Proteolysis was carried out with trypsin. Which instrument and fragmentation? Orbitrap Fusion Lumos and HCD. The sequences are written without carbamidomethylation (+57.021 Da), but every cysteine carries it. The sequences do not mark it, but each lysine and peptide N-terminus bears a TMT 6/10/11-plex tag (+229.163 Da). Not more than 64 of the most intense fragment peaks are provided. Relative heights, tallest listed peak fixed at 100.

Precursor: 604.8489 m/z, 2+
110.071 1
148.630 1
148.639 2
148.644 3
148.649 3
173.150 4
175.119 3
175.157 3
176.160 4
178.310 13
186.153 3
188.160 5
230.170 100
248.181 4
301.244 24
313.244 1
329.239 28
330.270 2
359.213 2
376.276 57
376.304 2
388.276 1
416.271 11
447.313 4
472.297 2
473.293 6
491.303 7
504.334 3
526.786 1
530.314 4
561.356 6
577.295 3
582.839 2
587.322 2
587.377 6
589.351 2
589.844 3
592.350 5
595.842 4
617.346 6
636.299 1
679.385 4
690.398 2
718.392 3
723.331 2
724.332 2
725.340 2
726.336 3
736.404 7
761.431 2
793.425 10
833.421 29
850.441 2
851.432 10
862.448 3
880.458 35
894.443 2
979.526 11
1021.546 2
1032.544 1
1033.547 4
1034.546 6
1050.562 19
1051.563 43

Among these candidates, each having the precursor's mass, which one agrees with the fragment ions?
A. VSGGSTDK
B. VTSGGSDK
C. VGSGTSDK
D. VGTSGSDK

A = VSGGSTDK. Matched b and y ions: 14 for A, 6 for B, 10 for C and 6 for D.

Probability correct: 0.99
Marked peaks: 230.17 is tag ion; 376.28 is y(1); 880.46 is y(7); 833.42 is b(7); 329.24 is b(1); 301.24 is a(1); 416.27 is b(2); 793.43 is y(6); 491.30 is y(2); 736.40 is y(5); 617.35 is b(5); 473.29 is b(3); 592.35 is y(3); 530.31 is b(4); 679.39 is y(4); 595.84 is precursor-H2O++; 718.39 is b(6); 862.45 is y(7)-H2O; 589.35 is a(5); 690.40 is a(6); 388.28 is a(2)